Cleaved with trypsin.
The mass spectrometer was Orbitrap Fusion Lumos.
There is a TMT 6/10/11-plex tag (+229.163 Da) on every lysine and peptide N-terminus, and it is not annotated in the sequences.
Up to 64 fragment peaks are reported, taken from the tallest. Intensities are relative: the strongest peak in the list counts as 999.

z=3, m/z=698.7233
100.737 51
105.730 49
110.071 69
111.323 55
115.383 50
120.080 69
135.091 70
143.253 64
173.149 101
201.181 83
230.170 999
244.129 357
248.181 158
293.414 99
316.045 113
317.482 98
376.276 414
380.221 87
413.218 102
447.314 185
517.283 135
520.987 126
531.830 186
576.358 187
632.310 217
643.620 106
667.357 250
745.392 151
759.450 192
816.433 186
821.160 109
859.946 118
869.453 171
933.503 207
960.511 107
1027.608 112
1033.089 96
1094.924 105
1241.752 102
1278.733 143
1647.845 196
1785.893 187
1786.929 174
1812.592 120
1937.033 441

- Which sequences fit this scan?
  GEESIASEKEEAK (99%)

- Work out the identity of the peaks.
  230.170 (intact tag), 376.276 (y1), 447.314 (y2), 517.283 (a3), 531.830 (y5^2), 576.358 (y3), 632.310 (b4), 745.392 (b5), 816.433 (b6), 859.946 (b12^2), 1278.733 (y7), 1647.845 (b11)